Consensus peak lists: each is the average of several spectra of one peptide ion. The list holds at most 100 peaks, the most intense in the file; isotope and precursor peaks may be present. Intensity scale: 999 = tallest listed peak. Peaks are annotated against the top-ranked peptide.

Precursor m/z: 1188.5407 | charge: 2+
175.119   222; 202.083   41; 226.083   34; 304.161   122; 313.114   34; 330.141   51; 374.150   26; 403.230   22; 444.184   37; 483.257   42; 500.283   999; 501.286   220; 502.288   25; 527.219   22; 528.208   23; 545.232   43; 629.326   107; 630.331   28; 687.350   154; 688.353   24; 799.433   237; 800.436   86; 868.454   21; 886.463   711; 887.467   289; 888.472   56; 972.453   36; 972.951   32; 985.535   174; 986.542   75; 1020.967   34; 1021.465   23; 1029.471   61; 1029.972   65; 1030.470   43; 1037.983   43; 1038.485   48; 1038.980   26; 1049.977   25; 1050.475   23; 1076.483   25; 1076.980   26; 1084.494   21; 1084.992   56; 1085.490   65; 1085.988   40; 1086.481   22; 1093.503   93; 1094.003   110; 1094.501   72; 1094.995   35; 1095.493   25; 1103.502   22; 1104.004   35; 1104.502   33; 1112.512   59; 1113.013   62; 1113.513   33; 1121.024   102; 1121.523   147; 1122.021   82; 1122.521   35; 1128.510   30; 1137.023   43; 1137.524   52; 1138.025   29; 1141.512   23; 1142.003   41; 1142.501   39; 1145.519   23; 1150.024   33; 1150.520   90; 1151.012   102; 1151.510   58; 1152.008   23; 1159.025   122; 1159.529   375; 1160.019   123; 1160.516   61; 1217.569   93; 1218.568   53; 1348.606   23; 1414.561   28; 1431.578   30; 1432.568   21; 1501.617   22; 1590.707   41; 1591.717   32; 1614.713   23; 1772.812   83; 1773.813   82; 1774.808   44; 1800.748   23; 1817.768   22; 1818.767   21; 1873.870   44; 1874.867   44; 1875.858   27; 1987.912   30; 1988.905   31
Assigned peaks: y_1+ at 175.119, y_2+ at 304.161, y_3+ at 403.230, y_4+ at 500.283, y_5+ at 629.326, y_7+ at 799.433, y_8+ at 886.463, y_9+ at 985.535, b_2+ at 202.083, b_3+ at 330.141, b_4+ at 444.184, b_5+ at 545.232, y_4-NH3+ at 483.257, y_8-H2O+ at 868.454, b_3-NH3+ at 313.114, b_5-H2O+ at 527.219, b_5-NH3+ at 528.208, internal-NQM at 374.150, y_4+ M+1 at 501.286, y_4+ M+2 at 502.288, y_5+ M+1 at 630.331, y_7+ M+1 at 800.436, y_8+ M+1 at 887.467, y_8+ M+2 at 888.472, y_9+ M+1 at 986.542
ID: SNQNTC[+57.0215]INQMPCVSLGEPVER (prob. 0.99)
Mods: carbamidomethylation on C6; Calculated monoisotopic mass: 2375.0668 Da; Matched intensity: 48%; Cleavages seen: 12 of 20; Order not shown by the fragments: S1-N2, C6-C12, L15-G16

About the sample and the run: Organism(s): Escherichia coli. Fragmentation technique: HCD.